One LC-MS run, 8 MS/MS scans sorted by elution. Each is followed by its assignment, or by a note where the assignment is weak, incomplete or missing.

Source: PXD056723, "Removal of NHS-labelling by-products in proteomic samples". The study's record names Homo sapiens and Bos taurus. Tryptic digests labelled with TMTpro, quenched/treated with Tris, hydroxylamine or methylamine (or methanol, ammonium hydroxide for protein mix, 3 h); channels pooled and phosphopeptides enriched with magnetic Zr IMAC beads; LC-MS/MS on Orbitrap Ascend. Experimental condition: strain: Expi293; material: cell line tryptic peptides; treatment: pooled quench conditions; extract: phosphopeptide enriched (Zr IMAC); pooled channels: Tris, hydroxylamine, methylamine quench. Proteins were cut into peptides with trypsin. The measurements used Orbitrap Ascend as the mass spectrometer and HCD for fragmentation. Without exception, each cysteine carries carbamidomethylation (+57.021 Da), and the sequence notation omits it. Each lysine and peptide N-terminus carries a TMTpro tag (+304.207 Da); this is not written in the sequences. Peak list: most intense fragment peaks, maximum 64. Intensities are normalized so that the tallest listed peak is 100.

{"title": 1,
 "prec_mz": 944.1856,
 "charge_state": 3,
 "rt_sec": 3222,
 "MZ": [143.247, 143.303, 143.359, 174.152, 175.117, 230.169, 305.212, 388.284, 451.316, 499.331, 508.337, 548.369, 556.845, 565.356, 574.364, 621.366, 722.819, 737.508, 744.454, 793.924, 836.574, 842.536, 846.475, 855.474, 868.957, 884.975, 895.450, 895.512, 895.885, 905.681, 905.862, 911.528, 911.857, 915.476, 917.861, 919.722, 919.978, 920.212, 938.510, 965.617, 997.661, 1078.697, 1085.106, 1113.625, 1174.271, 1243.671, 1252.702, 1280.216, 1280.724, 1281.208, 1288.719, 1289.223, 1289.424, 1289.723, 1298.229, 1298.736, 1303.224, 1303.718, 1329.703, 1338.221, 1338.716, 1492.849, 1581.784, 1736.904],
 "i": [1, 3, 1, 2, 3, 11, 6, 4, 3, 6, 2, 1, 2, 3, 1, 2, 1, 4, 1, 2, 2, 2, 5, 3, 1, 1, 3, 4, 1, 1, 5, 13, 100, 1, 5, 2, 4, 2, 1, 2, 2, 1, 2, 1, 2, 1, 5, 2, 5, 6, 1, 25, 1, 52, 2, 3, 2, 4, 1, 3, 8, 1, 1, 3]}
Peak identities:
mz,ion
305.212,whole tag
499.331,y3^2
565.356,y2
451.316,y1
965.617,b3
997.661,y3
556.845,y4^2
Assignment: DIKEM(+15.99)SEEMDKNK via the M+1 peak, probability 0.45; DIKEMSEEM(+15.99)DKNK via the M+1 peak, probability 0.35; another sequence or form, probability 0.20
Neutral mass: 2829.535 Da (M+1 peak)

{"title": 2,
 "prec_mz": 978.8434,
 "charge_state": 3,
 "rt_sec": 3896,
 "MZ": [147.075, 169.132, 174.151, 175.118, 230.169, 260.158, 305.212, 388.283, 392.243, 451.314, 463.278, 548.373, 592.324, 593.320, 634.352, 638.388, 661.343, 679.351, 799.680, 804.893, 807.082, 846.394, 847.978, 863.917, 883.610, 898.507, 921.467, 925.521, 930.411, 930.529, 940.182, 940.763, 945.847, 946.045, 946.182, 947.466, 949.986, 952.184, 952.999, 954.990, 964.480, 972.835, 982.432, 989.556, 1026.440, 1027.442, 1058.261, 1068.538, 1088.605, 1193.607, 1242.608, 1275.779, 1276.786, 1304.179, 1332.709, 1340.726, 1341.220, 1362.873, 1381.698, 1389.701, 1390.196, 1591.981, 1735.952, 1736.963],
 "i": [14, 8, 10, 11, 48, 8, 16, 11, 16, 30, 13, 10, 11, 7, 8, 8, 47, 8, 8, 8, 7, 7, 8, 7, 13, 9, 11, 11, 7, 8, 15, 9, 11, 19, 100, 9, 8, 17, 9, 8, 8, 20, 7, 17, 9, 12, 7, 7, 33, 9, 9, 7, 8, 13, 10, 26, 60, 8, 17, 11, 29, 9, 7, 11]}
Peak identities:
mz,ion
946.182,precursor-98^3 iso1
661.343,b4-18
451.314,y1
972.835,precursor-17^3
392.243,b1
305.212,whole tag
883.610,y2
463.278,b2
592.324,b3
945.847,precursor-98^3
1276.786,y6 iso1
638.388,y6^2
679.351,b4
964.480,b7
1275.779,y6
Assignment: SAESPTSPVTS(+79.97)ETGSTFKK via the M+1 peak, probability 0.25; SAESPTS(+79.97)PVTSETGSTFKK via the M+1 peak, probability 0.25; SAESPTSPVT(+79.97)SETGSTFKK via the M+1 peak, probability 0.15; SAESPTSPVTSET(+79.97)GSTFKK via the M+1 peak, probability 0.10; another sequence or form, probability 0.25
Neutral mass: 2933.508 Da (M+1 peak)

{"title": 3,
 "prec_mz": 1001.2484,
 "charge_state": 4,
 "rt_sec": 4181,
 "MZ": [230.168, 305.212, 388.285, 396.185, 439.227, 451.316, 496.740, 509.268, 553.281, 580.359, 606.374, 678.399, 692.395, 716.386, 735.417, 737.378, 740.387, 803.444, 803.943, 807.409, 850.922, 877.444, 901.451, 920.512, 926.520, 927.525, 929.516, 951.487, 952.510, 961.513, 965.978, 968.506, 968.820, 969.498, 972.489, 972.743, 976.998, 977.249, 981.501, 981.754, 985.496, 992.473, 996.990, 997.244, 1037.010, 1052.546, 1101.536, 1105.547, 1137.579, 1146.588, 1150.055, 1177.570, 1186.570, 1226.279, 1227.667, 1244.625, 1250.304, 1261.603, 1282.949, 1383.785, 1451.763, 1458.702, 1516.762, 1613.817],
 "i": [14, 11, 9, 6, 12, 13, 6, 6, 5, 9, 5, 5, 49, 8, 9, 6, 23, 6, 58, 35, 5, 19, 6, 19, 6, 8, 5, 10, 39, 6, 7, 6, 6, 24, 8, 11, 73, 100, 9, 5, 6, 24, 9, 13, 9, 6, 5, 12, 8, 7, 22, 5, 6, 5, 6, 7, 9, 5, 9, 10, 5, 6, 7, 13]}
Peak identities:
mz,ion
692.395,b7^2
740.387,y3
877.444,y4
451.316,y1
439.227,y4^2
305.212,whole tag
1383.785,b7
951.487,b6
580.359,y2
735.417,b4
606.374,b3
Assignment: TTVESEKAGS(+79.97)PEAAETYPSSNVTVHCEK via the M+1 peak, probability 0.50; TTVESEKAGSPEAAETY(+79.97)PSSNVTVHCEK via the M+1 peak, probability 0.20; TTVESEKAGSPEAAETYPS(+79.97)SNVTVHCEK via the M+1 peak, probability 0.05; another sequence or form, probability 0.25
Neutral mass: 4000.964 Da (M+1 peak)

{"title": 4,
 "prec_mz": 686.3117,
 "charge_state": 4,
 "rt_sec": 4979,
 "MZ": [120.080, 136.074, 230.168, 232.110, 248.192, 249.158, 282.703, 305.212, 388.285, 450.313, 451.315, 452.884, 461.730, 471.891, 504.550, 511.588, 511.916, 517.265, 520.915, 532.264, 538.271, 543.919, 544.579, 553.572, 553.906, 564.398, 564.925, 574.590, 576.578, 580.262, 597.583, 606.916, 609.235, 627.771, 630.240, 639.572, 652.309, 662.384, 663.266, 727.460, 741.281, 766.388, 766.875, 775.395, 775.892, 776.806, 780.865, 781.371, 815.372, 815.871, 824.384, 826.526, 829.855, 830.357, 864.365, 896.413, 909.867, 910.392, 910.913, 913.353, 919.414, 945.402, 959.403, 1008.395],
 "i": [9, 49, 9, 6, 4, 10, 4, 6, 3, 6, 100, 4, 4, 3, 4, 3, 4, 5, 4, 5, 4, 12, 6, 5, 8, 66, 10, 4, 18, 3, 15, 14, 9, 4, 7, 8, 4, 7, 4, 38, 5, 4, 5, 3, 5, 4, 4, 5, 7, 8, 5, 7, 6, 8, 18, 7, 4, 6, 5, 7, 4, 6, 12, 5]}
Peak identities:
mz,ion
451.315,y1
564.398,y2
136.074,Imm-Y
727.460,y3
959.403,b13-98^2
120.080,Imm-F
639.572,b12^3
830.357,b11-98^2 iso1
826.526,y4
896.413,y12^2
829.855,b11-98^2
305.212,whole tag
741.281,b8^2
1008.395,b13^2
282.703,y2^2
909.867,b12-98^2
627.771,b7-98^2
776.806,b9^2
Assignment: S(+79.97)RS(+79.97)RS(+79.97)PHEAGFCVYLK, probability 0.90
Neutral mass: 2741.218 Da

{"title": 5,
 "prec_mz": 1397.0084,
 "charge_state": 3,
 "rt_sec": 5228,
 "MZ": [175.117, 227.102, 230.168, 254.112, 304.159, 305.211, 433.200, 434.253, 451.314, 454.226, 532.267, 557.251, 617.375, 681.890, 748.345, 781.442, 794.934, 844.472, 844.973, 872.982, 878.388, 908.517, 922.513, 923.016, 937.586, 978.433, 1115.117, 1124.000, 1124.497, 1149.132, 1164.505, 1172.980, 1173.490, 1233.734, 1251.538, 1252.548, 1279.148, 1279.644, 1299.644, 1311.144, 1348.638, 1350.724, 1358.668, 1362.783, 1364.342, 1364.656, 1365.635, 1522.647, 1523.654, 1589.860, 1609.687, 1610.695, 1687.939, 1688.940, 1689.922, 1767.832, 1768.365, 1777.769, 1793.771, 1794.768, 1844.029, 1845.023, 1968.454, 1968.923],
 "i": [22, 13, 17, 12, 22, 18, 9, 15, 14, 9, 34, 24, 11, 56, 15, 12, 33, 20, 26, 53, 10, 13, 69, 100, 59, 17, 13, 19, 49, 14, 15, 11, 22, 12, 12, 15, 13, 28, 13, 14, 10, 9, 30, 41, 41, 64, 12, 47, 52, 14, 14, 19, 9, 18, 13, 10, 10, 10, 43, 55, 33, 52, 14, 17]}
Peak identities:
mz,ion
923.016,b13^2 iso1
922.513,b13^2
937.586,b3
681.890,b8^2
1794.768,y16 iso1
872.982,b12^2
1523.654,y13 iso1
1845.023,b13 iso1
1124.497,y21-98^2 iso1
1522.647,y13
1793.771,y16
1362.783,b8
532.267,y4
794.934,b10^2
1844.029,b13
844.973,b11^2 iso1
304.159,y2
175.117,y1
1173.490,y21^2 iso1
844.472,b11^2
1610.695,y14 iso1
1124.000,y21-98^2
1688.940,b11 iso1
305.211,whole tag
978.433,y8
1252.548,y10 iso1
1164.505,y9
434.253,b1
748.345,y6
1609.687,y14
1149.132,b18-98^2
227.102,internal EP
1251.538,y10
1233.734,b7
1172.980,y21^2
617.375,b7^2
1687.939,b11
433.200,y3
Assignment: EAKPGAAEPEVGVPSSLS(+79.97)PSSPSSSWTETDVEER via the M+1 peak, probability 0.75; EAKPGAAEPEVGVPSS(+79.97)LSPSSPSSSWTETDVEER via the M+1 peak, probability 0.15; EAKPGAAEPEVGVPS(+79.97)SLSPSSPSSSWTETDVEER via the M+1 peak, probability 0.05
Neutral mass: 4188.003 Da (M+1 peak)

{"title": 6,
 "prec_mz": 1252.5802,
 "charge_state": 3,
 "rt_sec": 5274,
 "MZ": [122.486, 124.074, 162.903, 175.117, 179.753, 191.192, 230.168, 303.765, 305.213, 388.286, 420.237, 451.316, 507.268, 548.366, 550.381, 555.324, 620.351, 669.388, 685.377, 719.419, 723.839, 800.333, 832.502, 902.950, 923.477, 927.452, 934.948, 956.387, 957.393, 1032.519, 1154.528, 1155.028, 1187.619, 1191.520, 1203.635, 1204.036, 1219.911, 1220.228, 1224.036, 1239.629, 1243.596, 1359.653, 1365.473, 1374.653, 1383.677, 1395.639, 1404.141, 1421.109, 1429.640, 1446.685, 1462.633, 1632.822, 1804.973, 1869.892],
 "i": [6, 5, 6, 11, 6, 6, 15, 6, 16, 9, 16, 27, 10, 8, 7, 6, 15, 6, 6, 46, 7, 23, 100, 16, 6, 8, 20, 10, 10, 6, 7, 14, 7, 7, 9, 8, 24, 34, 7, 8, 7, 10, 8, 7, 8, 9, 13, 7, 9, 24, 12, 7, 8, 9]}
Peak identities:
mz,ion
832.502,b5
719.419,b4
451.316,y1
1446.685,y11
934.948,y15^2
420.237,b1
902.950,y15-64^2
305.213,whole tag
620.351,b3
1359.653,y10
507.268,b2
1429.640,y11-17
927.452,y5-17
723.839,y11^2
685.377,y3
Assignment: DSLVLPPTQSSSDSS(+79.97)PPEVSGPSSSQMSM(+15.99)K via the M+2 peak, probability 0.20; DSLVLPPT(+79.97)QSSSDSSPPEVSGPSSSQM(+15.99)SMK via the M+2 peak, probability 0.20; DSLVLPPT(+79.97)QSSSDSSPPEVSGPSSSQMSM(+15.99)K via the M+2 peak, probability 0.20; DSLVLPPTQSS(+79.97)SDSSPPEVSGPSSSQMSM(+15.99)K via the M+2 peak, probability 0.05; another sequence or form, probability 0.35
Neutral mass: 3754.719 Da (M+2 peak)

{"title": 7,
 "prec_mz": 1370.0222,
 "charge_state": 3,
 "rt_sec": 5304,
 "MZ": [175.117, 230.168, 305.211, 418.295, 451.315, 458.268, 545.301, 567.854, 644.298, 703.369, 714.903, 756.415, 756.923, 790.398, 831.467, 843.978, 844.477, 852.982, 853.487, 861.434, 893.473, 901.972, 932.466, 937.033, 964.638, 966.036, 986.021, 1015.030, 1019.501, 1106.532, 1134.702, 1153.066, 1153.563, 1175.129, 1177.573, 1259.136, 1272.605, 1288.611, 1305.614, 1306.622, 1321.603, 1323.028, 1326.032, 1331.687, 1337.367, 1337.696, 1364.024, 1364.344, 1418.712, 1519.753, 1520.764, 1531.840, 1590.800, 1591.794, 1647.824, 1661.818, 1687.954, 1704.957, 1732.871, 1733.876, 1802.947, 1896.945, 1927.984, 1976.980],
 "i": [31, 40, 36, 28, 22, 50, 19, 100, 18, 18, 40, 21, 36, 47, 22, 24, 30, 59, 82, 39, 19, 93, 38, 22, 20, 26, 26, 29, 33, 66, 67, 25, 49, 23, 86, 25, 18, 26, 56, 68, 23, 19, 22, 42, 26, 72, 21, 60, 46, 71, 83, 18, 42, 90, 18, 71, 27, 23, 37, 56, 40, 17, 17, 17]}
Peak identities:
mz,ion
567.854,b5-98^2
901.972,b11^2
1591.794,y17 iso1
1177.573,y13
1520.764,y16 iso1
853.487,b11-98^2 iso1
1661.818,y18
1519.753,y16
1306.622,y14 iso1
1134.702,b5-98
1106.532,y12
852.982,b11-98^2
1305.614,y14
1733.876,y19 iso1
458.268,y4
1153.563,y25^2 iso1
790.398,y8
1418.712,y15
1590.800,y17
714.903,b7^2
1802.947,b11
861.434,y9
932.466,y10
1732.871,y19
305.211,whole tag
756.923,b8-17^2
1019.501,y11
175.117,y1
418.295,b1
1288.611,y14-17
986.021,b13^2
1153.066,y25^2
1259.136,b19^2
1704.957,b11-98
937.033,b13-98^2
1364.024,precursor-17^3
756.415,b8-18^2
964.638,b3
893.473,b11-17^2
545.301,y5
703.369,y7
Assignment: INKTS(+79.97)PVTASDPAGPSYAAATLQASSAASSASPVSR via the M+1 peak, probability 0.90; INKT(+79.97)SPVTASDPAGPSYAAATLQASSAASSASPVSR via the M+1 peak, probability 0.05
Neutral mass: 4107.045 Da (M+1 peak)

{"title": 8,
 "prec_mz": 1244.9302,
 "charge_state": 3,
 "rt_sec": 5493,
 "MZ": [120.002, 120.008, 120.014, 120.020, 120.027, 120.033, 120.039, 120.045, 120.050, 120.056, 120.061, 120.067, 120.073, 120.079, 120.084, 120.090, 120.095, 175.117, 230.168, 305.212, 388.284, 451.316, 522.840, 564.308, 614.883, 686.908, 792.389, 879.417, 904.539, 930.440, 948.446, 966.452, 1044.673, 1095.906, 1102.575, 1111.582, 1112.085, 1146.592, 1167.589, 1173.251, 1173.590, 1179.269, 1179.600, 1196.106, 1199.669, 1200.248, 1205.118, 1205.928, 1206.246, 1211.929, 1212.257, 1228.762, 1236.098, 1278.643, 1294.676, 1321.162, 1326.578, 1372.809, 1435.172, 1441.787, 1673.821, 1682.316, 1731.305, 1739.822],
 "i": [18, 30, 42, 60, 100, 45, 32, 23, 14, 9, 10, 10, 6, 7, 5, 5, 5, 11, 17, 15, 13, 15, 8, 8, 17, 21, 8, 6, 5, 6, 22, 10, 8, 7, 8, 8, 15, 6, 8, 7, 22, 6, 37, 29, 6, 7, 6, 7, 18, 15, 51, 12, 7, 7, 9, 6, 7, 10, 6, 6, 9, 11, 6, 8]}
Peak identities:
mz,ion
1212.257,precursor-98^3 iso1
948.446,b6-98
686.908,y11^2
614.883,y9^2
1211.929,precursor-98^3
305.212,whole tag
1112.085,y19^2 iso1
1228.762,y9
175.117,y1
1372.809,y11
1294.676,y23-98^2
522.840,y7^2
564.308,b2
792.389,b4
1044.673,y7
1111.582,y19^2
1102.575,y19-18^2
120.079,Imm-F
879.417,b5
Assignment: MQNNSS(+79.97)PSIS(+79.97)PNTSFTSDGSPSPLGGIKR via the M+1 peak, probability 0.35; MQNNSSPS(+79.97)IS(+79.97)PNTSFTSDGSPSPLGGIKR via the M+1 peak, probability 0.15; MQNNSS(+79.97)PS(+79.97)ISPNTSFTSDGSPSPLGGIKR via the M+1 peak, probability 0.10; MQNNSS(+79.97)PSISPNTS(+79.97)FTSDGSPSPLGGIKR via the M+1 peak, probability 0.05; another sequence or form, probability 0.35
Neutral mass: 3731.769 Da (M+1 peak)